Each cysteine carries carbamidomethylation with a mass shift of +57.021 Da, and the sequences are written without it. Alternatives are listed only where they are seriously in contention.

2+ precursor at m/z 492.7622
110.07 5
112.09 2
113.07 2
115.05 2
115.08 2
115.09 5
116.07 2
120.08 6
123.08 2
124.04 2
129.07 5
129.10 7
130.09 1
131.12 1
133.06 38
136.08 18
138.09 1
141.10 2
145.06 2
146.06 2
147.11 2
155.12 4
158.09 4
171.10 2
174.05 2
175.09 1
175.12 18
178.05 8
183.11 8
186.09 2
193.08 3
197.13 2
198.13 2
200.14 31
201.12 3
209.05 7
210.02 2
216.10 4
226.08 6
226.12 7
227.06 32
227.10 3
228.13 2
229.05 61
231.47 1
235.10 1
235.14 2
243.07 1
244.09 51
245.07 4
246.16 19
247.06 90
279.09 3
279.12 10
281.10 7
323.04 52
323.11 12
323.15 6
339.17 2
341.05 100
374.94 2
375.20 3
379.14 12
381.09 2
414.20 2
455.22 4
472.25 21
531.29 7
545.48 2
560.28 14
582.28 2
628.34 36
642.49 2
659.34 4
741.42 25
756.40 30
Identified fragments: y1 = 175.12; y2 = 246.16; y3 = 375.20; y4 = 472.25; y6 = 628.34; y7 = 741.42; b2 = 244.09; b4 = 414.20; y1-17 = 158.09; y4-17 = 455.22; b2-18 = 226.08; b3-18 = 339.17; a2 = 216.10; immonium R-17 = 112.09
Suggested sequence: DQIGVPEAR
Match confidence: strong, 90%
PTMs: none | Monoisotopic mass: 983.5036 Da | Backbone bonds with an ion: 7 of 8 | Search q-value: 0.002 | Stretches of unproven order: D1-Q2

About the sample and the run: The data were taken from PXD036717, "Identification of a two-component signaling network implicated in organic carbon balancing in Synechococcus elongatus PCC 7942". The sample analysed here came from Synechococcus elongatus PCC 7942 = FACHB-805. The study looks for two-component signaling proteins in Synechococcus elongatus PCC 7942 that may sense sugar or energy status, using a strain engineered to export sucrose (CscB-SPS). Proximity labeling with APEX2 fused to RpaA, CikB, ManS or NblS mapped the protein interactors of each factor against the parent strain without the fusion. The runs here are combined search outputs for each bait-versus-control comparison. APEX2 proximity labeling with biotin phenol and H2O2, streptavidin enrichment, SDS-PAGE, in-gel trypsin digestion; nanoLC C18 with Easy-nLC 1000, Q Exactive, top-15 DDA with HCD. The sample: strain: PCC 7942; material: cells; genotype: sucrose export strain (CscB-SPS); extract: streptavidin-enriched biotinylated proteins; comparison: ManS-APEX2 bait versus parent strain without fusion. Proteolysis was carried out with trypsin. Acquired on Q Exactive. Where isotope peaks gave a fragment's charge, it was converted to its singly charged m/z.